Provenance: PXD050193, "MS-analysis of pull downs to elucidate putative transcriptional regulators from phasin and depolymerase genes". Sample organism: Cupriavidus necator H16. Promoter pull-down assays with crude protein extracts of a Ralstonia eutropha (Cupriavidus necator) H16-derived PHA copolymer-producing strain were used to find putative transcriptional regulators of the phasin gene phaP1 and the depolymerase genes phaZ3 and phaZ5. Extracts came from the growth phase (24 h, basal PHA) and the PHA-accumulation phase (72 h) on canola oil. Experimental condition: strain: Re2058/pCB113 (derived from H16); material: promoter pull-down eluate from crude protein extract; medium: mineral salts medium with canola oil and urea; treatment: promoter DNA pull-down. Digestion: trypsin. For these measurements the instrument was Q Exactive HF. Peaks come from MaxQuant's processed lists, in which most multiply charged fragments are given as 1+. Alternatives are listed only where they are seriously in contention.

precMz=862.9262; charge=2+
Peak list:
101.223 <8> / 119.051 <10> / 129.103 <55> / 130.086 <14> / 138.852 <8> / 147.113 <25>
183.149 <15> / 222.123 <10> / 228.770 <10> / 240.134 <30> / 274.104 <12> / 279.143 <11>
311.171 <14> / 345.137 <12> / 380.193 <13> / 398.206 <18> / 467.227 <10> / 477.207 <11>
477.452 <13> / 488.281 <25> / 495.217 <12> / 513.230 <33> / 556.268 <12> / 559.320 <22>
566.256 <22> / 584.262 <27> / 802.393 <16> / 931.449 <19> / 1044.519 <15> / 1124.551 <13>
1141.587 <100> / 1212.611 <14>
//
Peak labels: 147.113 (y(1)+) | 488.281 (y(5)+) | 559.320 (y(6)+) | 802.393 (y(8)+) | 931.449 (y(9)+) | 1044.519 (y(10)+) | 1141.587 (y(11)+) | 1212.611 (y(12)+) | 240.134 (b(2)+) | 398.206 (b(4)+) | 513.230 (b(5)+) | 584.262 (b(6)+) | 129.103 (y(1)-H2O+) | 130.086 (y(1)-NH3+) | 1124.551 (y(11)-NH3+) | 222.123 (b(2)-H2O+) | 279.143 (b(3)-H2O+) | 380.193 (b(4)-H2O+) | 495.217 (b(5)-H2O+) | 566.256 (b(6)-H2O+) | 556.268 (a(6)+) | 274.104 (GTD internal) | 345.137 (GTDA internal)
Call: (-17.03)-QKGTDAPIENEAGNGLK, 99%
Molecular formula: C72H117N21O28; Theoretical neutral mass: 1723.8377 Da; Precursor error: +0.1 ppm; Intensity explained: 84%; Backbone bonds with an ion: 10 of 16; Protein: Peptidyl-prolyl cis-trans isomerase (ppiB, Q0KCB2); Order not shown by the fragments: Q1-K2, G3-T4, N10-E11, G13-L16